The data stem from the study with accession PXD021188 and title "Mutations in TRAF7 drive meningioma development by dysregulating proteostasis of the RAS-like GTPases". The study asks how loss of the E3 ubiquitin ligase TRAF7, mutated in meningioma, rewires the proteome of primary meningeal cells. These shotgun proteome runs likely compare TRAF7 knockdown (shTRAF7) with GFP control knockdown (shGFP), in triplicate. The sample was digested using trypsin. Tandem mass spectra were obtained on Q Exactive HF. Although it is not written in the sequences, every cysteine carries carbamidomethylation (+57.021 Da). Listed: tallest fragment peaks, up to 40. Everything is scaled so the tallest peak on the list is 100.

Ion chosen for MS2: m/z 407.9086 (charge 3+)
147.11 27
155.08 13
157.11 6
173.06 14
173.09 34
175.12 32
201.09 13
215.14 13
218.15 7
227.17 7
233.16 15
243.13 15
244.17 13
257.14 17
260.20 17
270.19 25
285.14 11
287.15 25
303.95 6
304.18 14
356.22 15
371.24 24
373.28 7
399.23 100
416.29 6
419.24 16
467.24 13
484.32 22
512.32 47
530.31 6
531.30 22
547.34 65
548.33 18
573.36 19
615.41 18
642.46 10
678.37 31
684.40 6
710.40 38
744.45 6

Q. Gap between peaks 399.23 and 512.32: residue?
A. The gap equals 113.09 and corresponds to leucine or isoleucine (L/I), which has a residue mass of 113.08.

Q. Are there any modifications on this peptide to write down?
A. Negative.

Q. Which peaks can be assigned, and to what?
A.
| m/z | ion |
|---|---|
| 147.11 | y(1) +K |
| 244.17 | y(2) +P |
| 547.34 | y(4) +FR |
| 710.40 | y(5) +Y |
| 270.19 | b(2) +RL |
| 399.23 | b(3) +E |
| 512.32 | b(4) +L |
| 530.31 | y(4)-NH3 |
| 371.24 | a(3) |
| 484.32 | a(4) |
| 215.14 | internal-LE-CO |
| 243.13 | internal-LE |
| 304.18 | internal-FR |
| 356.22 | internal-LEL |

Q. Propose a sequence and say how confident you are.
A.
1. RLELYFRPK (confidence 99%)

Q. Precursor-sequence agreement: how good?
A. The m/z should be 407.9083 in theory, so the error is +0.8 ppm.

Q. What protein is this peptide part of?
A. General transcription factor 3C polypeptide 5 (GTF3C5, Q9Y5Q8), residues 59 to 67.